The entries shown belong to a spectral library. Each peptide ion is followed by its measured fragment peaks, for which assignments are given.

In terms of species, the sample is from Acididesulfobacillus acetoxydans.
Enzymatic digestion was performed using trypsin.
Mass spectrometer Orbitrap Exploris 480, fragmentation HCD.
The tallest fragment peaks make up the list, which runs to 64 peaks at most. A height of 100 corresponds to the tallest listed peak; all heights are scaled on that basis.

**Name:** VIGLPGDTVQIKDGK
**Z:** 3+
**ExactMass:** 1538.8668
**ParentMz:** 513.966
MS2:
101.0719 = 6 (imm. Q)
110.0721 = 9
120.0816 = 8
129.1030 = 24 (y1-H2O)
130.0874 = 4 (y1-NH3)
136.0766 = 10
143.1189 = 10 (IG-CO internal)
147.1141 = 9 (y1)
159.0778 = 4
159.0948 = 6
159.1142 = 32
171.1141 = 4 (IG internal)
173.1297 = 11 (TV-CO internal)
175.1210 = 10
185.1661 = 55 (a2)
187.1087 = 19 (y2-NH3)
201.1251 = 6 (TV internal)
204.1360 = 13 (y2)
213.1616 = 24 (b2)
223.1090 = 12
226.1576 = 5
228.1366 = 10 (VQ internal)
270.1098 = 9 (PGD internal)
270.1834 = 21 (b3)
300.1930 = 18
319.1624 = 6 (y3)
345.1919 = 4
353.1462 = 4
371.1559 = 4 (PGDT internal)
399.2592 = 5
424.2238 = 11
435.7562 = 20 (y8-H2O²⁺)
447.2528 = 7 (y4)
457.2517 = 4
471.2939 = 7
528.3172 = 24
560.3492 = 6 (y5)
570.3127 = 15 (y11-H2O²⁺)
570.8043 = 10 (y11-NH3²⁺)
579.3156 = 100 (y11²⁺)
610.3466 = 4
627.3845 = 30
637.4202 = 5
645.3622 = 5
664.3587 = 4 (y13²⁺)
671.3857 = 4 (y6-NH3)
688.3986 = 6 (y6)
700.4327 = 7
711.3663 = 5
716.4088 = 5
726.4567 = 22
787.4791 = 6 (y7)
799.5119 = 7
800.5005 = 4
839.5411 = 10
840.5416 = 17
847.4335 = 15
848.4515 = 4
857.4811 = 4
870.5114 = 4 (y8-H2O)
888.5199 = 7 (y8)
954.5039 = 9
1060.5575 = 9 (y10)
1157.6277 = 13 (y11)
Estimated probability: 99%